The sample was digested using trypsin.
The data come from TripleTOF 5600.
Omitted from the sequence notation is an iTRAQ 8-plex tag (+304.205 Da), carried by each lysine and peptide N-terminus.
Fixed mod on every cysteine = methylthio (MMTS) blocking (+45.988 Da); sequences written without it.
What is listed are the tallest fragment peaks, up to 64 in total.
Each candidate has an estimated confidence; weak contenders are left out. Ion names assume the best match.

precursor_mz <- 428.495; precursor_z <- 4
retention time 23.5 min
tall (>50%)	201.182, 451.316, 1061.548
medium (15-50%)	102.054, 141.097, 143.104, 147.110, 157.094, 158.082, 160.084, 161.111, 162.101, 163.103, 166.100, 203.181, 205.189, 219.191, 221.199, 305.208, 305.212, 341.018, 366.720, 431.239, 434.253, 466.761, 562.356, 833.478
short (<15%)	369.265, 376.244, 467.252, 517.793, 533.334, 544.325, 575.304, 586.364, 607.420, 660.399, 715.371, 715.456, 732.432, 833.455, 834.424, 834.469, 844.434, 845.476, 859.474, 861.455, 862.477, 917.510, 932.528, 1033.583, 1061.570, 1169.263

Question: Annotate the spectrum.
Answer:
  451.316 y(1) +K
  376.244 b(1) +A
  732.432 b(4) +RAE
  366.720 b(4)^2+
  431.239 b(5)^2+ +E
  932.528 b(6) +A
  466.761 b(6)^2+
  1061.548 b(7) +E
  562.356 y(2)-NH3
  833.478 y(5)-NH3
  586.364 b(3)-NH3
  844.434 b(5)-NH3
  102.054 imm. E
  305.212 cleaved tag

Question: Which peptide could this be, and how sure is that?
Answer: {"ARAEEAEAQK": 0.99}

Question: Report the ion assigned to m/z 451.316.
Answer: Assignment for m/z 451.316: y(1), i.e. the last residue (K), charge 1+.

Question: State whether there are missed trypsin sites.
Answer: Yes; the enzyme missed 1, after R2.

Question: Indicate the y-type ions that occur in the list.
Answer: y1.